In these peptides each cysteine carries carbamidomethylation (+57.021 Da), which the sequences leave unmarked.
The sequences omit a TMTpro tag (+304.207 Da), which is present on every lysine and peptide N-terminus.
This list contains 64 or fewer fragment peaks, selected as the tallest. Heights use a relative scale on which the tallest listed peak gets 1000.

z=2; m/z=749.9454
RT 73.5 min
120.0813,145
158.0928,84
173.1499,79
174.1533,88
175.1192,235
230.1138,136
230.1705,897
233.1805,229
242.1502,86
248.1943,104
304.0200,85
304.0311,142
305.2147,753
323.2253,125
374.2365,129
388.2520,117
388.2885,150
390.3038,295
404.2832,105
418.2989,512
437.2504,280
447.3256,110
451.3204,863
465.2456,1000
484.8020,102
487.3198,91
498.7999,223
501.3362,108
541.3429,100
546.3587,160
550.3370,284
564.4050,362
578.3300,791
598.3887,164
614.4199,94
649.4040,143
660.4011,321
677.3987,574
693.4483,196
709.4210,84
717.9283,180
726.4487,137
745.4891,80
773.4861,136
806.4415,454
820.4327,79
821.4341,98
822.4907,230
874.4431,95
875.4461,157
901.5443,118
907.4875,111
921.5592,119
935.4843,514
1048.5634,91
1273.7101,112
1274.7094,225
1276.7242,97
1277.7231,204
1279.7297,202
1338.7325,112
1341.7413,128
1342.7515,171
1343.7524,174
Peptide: CLVEELK (0.99)
Molecular formula: C54[13C]14H117N11[15N]4O19S | Calculated monoisotopic mass: 1497.8722 Da | Cleavages seen: 6 of 6 | Precursor neutral mass: 1497.876 Da | Order not fixed by the main ion series: none
Ion assignments: cleaved tag at 305.2147, a1 at 437.2504, y1 at 451.3204, b1 at 465.2456, a2 at 550.3370, y2 at 564.4050, b2 at 578.3300, a3 at 649.4040, b3 at 677.3987, y3 at 693.4483, b4 at 806.4415, y4 at 822.4907, a5 at 907.4875, y5 at 921.5592, b5 at 935.4843, b6 at 1048.5634
Looks chimeric with: LQNIQFK (2+, m/z 749.97): b2 at 546.3587, y2 at 598.3887, b3 at 660.4011, y3 at 726.4487, b4 at 773.4861, b5 at 901.5443

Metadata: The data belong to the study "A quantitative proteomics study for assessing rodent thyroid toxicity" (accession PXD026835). Derived from Rattus norvegicus. Experimental condition: strain: Wistar (RjHan:WI), male; material: liver; fraction: 1. The proteins had been digested by trypsin. Instrument = Q Exactive HF; fragmentation = HCD.